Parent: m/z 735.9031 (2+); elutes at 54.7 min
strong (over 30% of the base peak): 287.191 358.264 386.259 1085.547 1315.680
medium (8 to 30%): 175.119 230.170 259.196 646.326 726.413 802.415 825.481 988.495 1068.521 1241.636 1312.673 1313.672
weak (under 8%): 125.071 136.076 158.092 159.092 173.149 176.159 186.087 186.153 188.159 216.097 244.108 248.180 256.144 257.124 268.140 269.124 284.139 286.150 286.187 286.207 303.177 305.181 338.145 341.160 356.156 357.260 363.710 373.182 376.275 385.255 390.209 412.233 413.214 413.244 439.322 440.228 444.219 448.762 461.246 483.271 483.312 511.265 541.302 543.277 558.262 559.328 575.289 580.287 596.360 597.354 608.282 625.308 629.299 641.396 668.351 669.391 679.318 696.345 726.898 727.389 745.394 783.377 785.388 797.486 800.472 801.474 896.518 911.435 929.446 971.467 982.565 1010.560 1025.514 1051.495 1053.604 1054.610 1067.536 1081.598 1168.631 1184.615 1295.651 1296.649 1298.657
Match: [TMT6plex]-GVPWGVANASQR, 99%
Formula: C62[13C]4H104N19[15N]O18; Calculated monoisotopic mass: 1469.7942 Da; Error: -1.7 ppm; Bond coverage: 11 of 11; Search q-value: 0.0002; Protein: Syncrip, isoform O (Syp, A0A0B4KH24); Location: 576-587; Observed mass: 1469.792 Da; Order not fixed by the main ion series: none
Fragment annotation:
ion	m/z
y10	1085.547
a2	358.264
b2	386.259
b1	287.191
whole tag	230.170
b5	726.413
y8	802.415
y1	175.119
y9	988.495
b6	825.481
y6	646.326
y10-NH3	1068.521
a1	259.196
b7	896.518
int(PWG)	341.160
b8	1010.560
b4	669.391
int(VPWG)	440.228
a6	797.486
int(PW)	284.139
y10-H2O	1067.536
int(PW-CO)	256.144
y5-NH3	558.262
y2-NH3	286.150
a4	641.396
y4	461.246
int(PWGVA)	511.265
y11	1184.615
y5	575.289
y3-NH3	373.182
y7	745.394
parent-H2O++	726.898
y1-NH3	158.092
y3	390.209
b9	1081.598
y2	303.177
int(SQ)	216.097
int(PWGVAN)	625.308
y10++	543.277
int(AN)	186.087
b3	483.312
y6-NH3	629.299
y8-NH3	785.388
y4-NH3	444.219
b10	1168.631
imm. W	159.092
int(ANA)	257.124
y9-NH3	971.467
a9 13C	1054.610
a8	982.565
parent-NH3++	727.389
a9	1053.604
int(WG)	244.108

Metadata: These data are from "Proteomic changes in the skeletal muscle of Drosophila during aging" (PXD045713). The biological source of the sample is Drosophila melanogaster. Sample conditions: run type: fraction series; strain: w1118; material: thorax (skeletal muscle), male; mixed conditions: age 1 week and 8 weeks; fraction: 1. The digesting enzyme was trypsin. Instrument = Orbitrap Fusion; fragmentation = HCD.